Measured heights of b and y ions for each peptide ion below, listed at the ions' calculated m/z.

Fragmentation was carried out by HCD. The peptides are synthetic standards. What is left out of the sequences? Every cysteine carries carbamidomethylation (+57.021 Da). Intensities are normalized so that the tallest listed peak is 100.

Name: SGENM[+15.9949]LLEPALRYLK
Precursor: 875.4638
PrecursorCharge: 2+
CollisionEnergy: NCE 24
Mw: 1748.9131
n;m/z;интенсивность %;отнесение
1;147.113;8;y1
2;260.197;4;y2
3;388.146;3;b4
4;423.260;5;y3
5;535.182;10;b5
6;579.361;8;y4
7;648.266;10;b6
8;664.337;3;b12^2
9;681.894;4;y11^2
10;692.445;3;y5
11;738.916;20;y12^2
12;745.869;10;b13^2
13;761.350;12;b7
14;802.411;12;b14^2
15;803.437;8;y13^2
16;831.948;4;y14^2
17;860.535;100;y7
18;890.392;23;b8
19;989.578;42;y8
20;1102.662;31;y9
21;1215.746;16;y10
22;1327.667;4;b12
23;1362.781;2;y11
24;1490.731;2;b13
25;1603.815;6;b14

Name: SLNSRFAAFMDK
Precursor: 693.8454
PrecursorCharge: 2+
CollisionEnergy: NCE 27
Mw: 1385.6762
n;m/z;интенсивность %;отнесение
1;147.113;87;y1
2;201.123;21;b2
3;262.140;97;y2
4;393.180;63;y3
5;540.249;33;y4
6;558.299;26;b5
7;593.787;25;y10^2
8;611.286;21;y5
9;682.323;14;y6
10;705.368;12;b6
11;776.405;23;b7
12;847.442;77;b8
13;994.510;87;b9
14;1125.551;79;b10
15;1240.578;100;b11

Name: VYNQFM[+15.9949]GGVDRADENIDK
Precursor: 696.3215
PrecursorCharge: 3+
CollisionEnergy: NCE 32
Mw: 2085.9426
n;m/z;интенсивность %;отнесение
1;147.113;37;y1
2;262.140;63;y2
3;263.139;62;b2
4;375.224;12;y3
5;377.182;15;b3
6;480.741;5;y8^2
7;489.267;13;y4
8;505.241;6;b4
9;538.254;10;y9^2
10;616.299;9;y11^2
11;618.309;25;y5
12;644.810;53;y12^2
13;652.309;4;b5
14;718.328;46;y13^2
15;733.336;6;y6
16;791.862;84;y14^2
17;799.344;2;b6
18;804.373;7;y7
19;855.891;28;y15^2
20;856.870;11;b15^2
21;912.913;100;y16^2
22;913.412;81;b16^2
23;960.474;10;y8
24;994.444;21;y17^2
25;1075.501;6;y9
26;1231.591;3;y11
27;1288.613;11;y12
28;1435.648;4;y13
29;1582.717;3;y14

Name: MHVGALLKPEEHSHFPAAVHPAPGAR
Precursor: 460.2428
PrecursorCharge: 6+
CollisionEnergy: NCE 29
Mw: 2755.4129
n;m/z;интенсивность %;отнесение
1;175.119;8;y1
2;200.619;13;y4^2
3;269.107;35;b2
4;284.664;20;y6^2
5;303.178;8;y3
6;348.530;19;y11^3
7;353.193;13;y7^2
8;368.175;15;b3
9;400.230;100;y4
10;425.197;2;b4
11;438.246;9;y9^2
12;471.267;10;y5
13;472.249;6;y14^3
14;473.764;15;y10^2
15;496.234;10;b5
16;517.936;3;y15^3
17;522.291;33;y11^2
18;522.933;16;b14^3
19;538.800;4;b10^2
20;568.320;50;y6
21;571.956;13;b15^3
22;595.825;4;y12^2
23;627.986;6;b17^3
24;636.315;17;y18^3
25;651.665;18;b18^3
26;705.379;9;y7
27;715.366;6;b13^2
28;722.402;7;b7
29;857.430;4;b15^2
30;976.994;5;b18^2

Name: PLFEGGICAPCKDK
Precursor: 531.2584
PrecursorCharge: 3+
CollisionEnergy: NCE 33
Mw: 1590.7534
n;m/z;интенсивность %;отнесение
1;147.113;20;y1
2;211.144;50;b2
3;262.140;11;y2
4;324.163;23;y5^2
5;358.213;9;b3
6;359.681;6;y6^2
7;390.235;10;y3
8;439.697;17;y7^2
9;487.255;11;b4
10;496.239;3;y8^2
11;524.749;4;y9^2
12;544.277;3;b5
13;550.265;12;y4
14;553.260;34;y10^2
15;601.298;34;b6
16;617.781;23;y11^2
17;647.318;100;y5
18;691.316;61;y12^2
19;714.382;19;b7
20;718.355;32;y6
21;747.858;22;y13^2
22;874.413;5;b8
23;878.386;35;y7
24;991.470;3;y8
25;1048.491;3;y9
26;1105.513;14;y10
27;1234.555;5;y11

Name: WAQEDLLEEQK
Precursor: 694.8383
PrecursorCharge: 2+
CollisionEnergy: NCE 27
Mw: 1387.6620
n;m/z;интенсивность %;отнесение
1;147.113;25;y1
2;258.124;88;b2
3;275.171;34;y2
4;323.674;1;y5^2
5;380.216;1;y6^2
6;386.182;46;b3
7;404.214;46;y3
8;437.729;1;y7^2
9;533.257;97;y4
10;566.280;44;y9^2
11;601.799;5;y10^2
12;630.252;11;b5
13;646.341;87;y5
14;743.336;8;b6
15;759.425;48;y6
16;856.420;9;b7
17;874.452;73;y7
18;985.463;18;b8
19;1003.494;99;y8
20;1131.553;100;y9
21;1202.590;80;y10
22;1242.564;2;b10

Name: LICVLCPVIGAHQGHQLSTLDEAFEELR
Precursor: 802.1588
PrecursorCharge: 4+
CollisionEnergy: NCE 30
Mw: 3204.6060
n;m/z;интенсивность %;отнесение
1;175.119;13;y1
2;227.175;56;b2
3;288.203;16;y2
4;347.182;3;y5^2
5;387.206;57;b3
6;417.246;10;y3
7;486.274;24;b4
8;546.288;14;y4
9;599.359;5;b5
10;693.357;34;y5
11;759.389;8;b6
12;764.394;26;y6
13;816.415;26;y22^3
14;828.429;5;b15^2
15;844.418;3;y14^2
16;869.759;26;y23^3
17;893.436;30;y7
18;907.454;11;y24^3
19;930.463;4;b25^3
20;940.476;8;y25^3
21;973.477;3;b26^3
22;993.820;10;y26^3
23;1005.487;10;y17^2
24;1008.463;42;y8
25;1041.006;6;y18^2
26;1069.517;30;y19^2
27;1121.547;17;y9
28;1126.059;29;y20^2
29;1175.593;7;y21^2
30;1222.595;11;y10
31;1224.119;100;y22^2
32;1304.135;21;y23^2
33;1309.627;26;y11
34;1360.677;15;y24^2
35;1422.711;9;y12
36;1550.770;3;y13